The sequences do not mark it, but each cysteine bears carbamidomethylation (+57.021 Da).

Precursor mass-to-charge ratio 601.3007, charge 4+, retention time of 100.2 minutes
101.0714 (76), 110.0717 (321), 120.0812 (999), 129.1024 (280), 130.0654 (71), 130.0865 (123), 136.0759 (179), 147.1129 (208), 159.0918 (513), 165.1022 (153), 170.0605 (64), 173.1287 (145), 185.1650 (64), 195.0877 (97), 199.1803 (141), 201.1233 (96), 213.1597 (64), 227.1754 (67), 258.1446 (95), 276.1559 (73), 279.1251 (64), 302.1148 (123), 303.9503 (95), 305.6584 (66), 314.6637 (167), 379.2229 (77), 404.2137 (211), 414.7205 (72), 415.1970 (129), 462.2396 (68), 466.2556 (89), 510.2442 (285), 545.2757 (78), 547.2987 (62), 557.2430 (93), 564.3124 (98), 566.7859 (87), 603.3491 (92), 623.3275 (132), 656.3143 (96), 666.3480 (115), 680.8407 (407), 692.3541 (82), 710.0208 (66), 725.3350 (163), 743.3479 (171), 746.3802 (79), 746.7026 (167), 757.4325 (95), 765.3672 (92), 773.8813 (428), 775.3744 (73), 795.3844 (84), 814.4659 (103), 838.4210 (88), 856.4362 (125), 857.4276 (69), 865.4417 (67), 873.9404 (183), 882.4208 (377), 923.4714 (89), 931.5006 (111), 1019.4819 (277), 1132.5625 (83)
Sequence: FQGHSVSLWDLLHSEYVGAEK (0.99)
PTMs: none | Formula: C110H160N28O33 | Precursor error: +1.4 ppm | Matched intensity: 75% | Cleavages seen: 14 of 20 | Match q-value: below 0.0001 | Source protein: Epiplakin (Eppk1, Q8R0W0) | Protein positions: 1470-1490 | Neutral mass: 2401.174 Da
What each peak is: imm. Q (101.0714) | imm. H (110.0717) | imm. F (120.0812) | y1-H2O (129.1024) | y1-NH3 (130.0865) | imm. Y (136.0759) | y1 (147.1129) | imm. W (159.0918) | internal SL-CO (173.1287) | internal GH (195.0877) | internal SL (201.1233) | y2-H2O (258.1446) | y2 (276.1559) | b5^2 (279.1251) | internal WD (302.1148) | y4 (404.2137) | internal LWD (415.1970) | y9^2 (510.2442) | b5 (557.2430) | y10^2 (566.7859) | y11^2 (623.3275) | b6 (656.3143) | y6 (666.3480) | y12^2 (680.8407) | b12^2 (692.3541) | b7-H2O (725.3350) | b7 (743.3479) | y13-NH3^2 (765.3672) | y13^2 (773.8813) | y7 (795.3844) | b8-H2O (838.4210) | b8 (856.4362) | y15^2 (873.9404) | y8 (882.4208) | y16^2 (923.4714) | y9 (1019.4819) | y10 (1132.5625)
Apparently also in the isolation window: LLGNM[+15.9949]IVIVLGHHLGKDFTPAAQAAFQK/5 at m/z 601.93, with b2 (227.1754) | b5 (545.2757) | y5 (564.3124) | b7 (757.4325) | y9 (931.5006)

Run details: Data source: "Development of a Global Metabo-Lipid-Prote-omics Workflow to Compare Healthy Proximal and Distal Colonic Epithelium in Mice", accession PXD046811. The sample was sourced from Mus musculus. Recorded for this sample: genotype: wild type; health: healthy. Cleavage enzyme: trypsin. Instrument: Q Exactive HF-X; fragmentation: HCD.